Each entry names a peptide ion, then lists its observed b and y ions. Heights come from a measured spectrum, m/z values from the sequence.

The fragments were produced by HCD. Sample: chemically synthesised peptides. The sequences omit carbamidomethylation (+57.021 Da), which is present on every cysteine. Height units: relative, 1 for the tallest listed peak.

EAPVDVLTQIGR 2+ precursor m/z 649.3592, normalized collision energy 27
175.119(0.01) "y1", 201.087(0.04) "b2", 232.140(0.09) "y2", 298.140(0.02) "b3"
345.224(0.06) "y3", 397.208(0.01) "b4", 451.259(0.01) "y8²⁺", 473.283(0.07) "y4"
500.793(0.01) "y9²⁺", 512.235(0.01) "b5", 549.319(1.00) "y10²⁺", 574.331(0.27) "y5"
584.838(0.03) "y11²⁺", 611.304(0.03) "b6", 687.415(0.32) "y6", 724.388(0.01) "b7"
786.483(0.11) "y7", 825.435(0.01) "b8", 901.510(0.29) "y8", 953.494(0.01) "b9"
1000.579(0.06) "y9", 1066.578(0.01) "b10", 1097.631(0.08) "y10", 1168.668(0.01) "y11"

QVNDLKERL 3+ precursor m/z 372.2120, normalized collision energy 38
132.102(0.04) "y1", 228.134(0.01) "b2", 273.174(0.17) "y4²⁺", 288.203(0.26) "y2"
329.716(0.11) "y5²⁺", 342.177(0.01) "b3", 387.229(0.03) "y6²⁺", 417.246(0.84) "y3"
444.251(0.02) "y7²⁺", 545.341(1.00) "y4", 658.425(0.22) "y5", 773.452(0.08) "y6"
887.495(0.02) "y7"

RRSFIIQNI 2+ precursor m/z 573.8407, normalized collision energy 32
132.102(0.30) "y1", 246.145(0.29) "y2", 274.159(0.04) "b4²⁺", 313.210(0.06) "b2"
330.701(0.12) "b5²⁺", 374.203(0.11) "y3", 387.243(0.24) "b6²⁺", 451.272(1.00) "b7²⁺"
487.287(0.05) "y4", 508.293(0.89) "b8²⁺", 547.310(0.06) "b4", 660.394(0.13) "b5"
773.478(0.20) "b6", 901.537(0.13) "b7", 990.573(0.05) "y8"

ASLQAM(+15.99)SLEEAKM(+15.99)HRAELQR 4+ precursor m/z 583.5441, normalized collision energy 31
159.076(0.16) "b2", 175.119(0.03) "y1", 272.160(0.02) "b3", 395.549(0.01) "y9³⁺"
400.219(0.04) "b4", 416.262(0.01) "y3", 419.228(0.03) "y10³⁺", 455.254(0.03) "y7²⁺"
462.242(0.03) "y11³⁺", 471.256(0.01) "b5", 505.256(0.03) "y12³⁺", 528.772(0.05) "y8²⁺"
542.951(0.03) "y13³⁺", 571.962(0.16) "y14³⁺", 592.819(0.04) "y9²⁺", 616.341(0.01) "y5"
620.973(0.24) "y15³⁺", 628.338(0.10) "y10²⁺", 644.652(1.00) "y16³⁺", 687.339(0.55) "y17³⁺"
692.859(0.12) "y11²⁺", 725.033(0.27) "y18³⁺", 754.044(0.07) "y19³⁺", 757.381(0.25) "y12²⁺"
813.923(0.05) "y13²⁺", 857.439(0.18) "y14²⁺", 930.956(0.06) "y15²⁺", 966.475(0.09) "y16²⁺"

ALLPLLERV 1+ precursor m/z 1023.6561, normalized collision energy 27
274.187(1.00) "y2", 508.349(0.21) "b5", 621.433(0.25) "b6", 726.451(0.29) "y6"
750.476(0.15) "b7", 906.577(0.88) "b8"

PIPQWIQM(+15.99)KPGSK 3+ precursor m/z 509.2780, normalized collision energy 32
147.113(0.06) "y1", 211.144(0.31) "b2", 234.145(0.02) "y2", 291.166(0.02) "y3"
332.178(0.01) "y6²⁺", 388.219(0.31) "y4", 396.208(0.02) "y7²⁺", 436.255(0.03) "b4"
452.750(0.02) "y8²⁺", 516.314(0.08) "y5", 545.789(0.10) "y9²⁺", 569.807(0.03) "b9²⁺"
609.819(0.09) "y10²⁺", 618.334(0.02) "b10²⁺", 622.335(0.06) "b5", 658.345(1.00) "y11²⁺"
663.349(0.10) "y6", 714.887(0.02) "y12²⁺", 735.419(0.01) "b6", 791.408(0.14) "y7"
904.492(0.12) "y8", 1090.571(0.24) "y9", 1218.630(0.02) "y10"

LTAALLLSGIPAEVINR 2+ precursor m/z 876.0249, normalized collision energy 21
175.119(0.02) "y1", 289.162(0.04) "y2", 357.213(0.08) "b4", 402.246(0.06) "y3"
470.297(0.17) "b5", 501.314(0.05) "y4", 583.381(0.27) "b6", 630.357(0.02) "y5"
696.465(0.20) "b7", 783.497(0.13) "b8", 798.447(1.00) "y7", 840.519(0.17) "b9"
911.531(0.14) "y8", 953.603(0.32) "b10", 968.552(0.45) "y9", 1055.584(0.44) "y10"
1168.668(0.22) "y11", 1281.753(0.12) "y12", 1394.837(0.03) "y13"

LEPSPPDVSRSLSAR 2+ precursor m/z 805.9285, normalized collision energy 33
175.119(0.12) "y1", 243.134(0.09) "b2", 438.257(0.21) "y8²⁺", 592.823(0.21) "y11²⁺"
639.838(0.08) "b12²⁺", 684.865(1.00) "y13²⁺", 749.386(0.03) "y14²⁺", 875.506(0.05) "y8"
1184.638(0.04) "y11", 1368.723(0.03) "y13", 1436.738(0.03) "b14"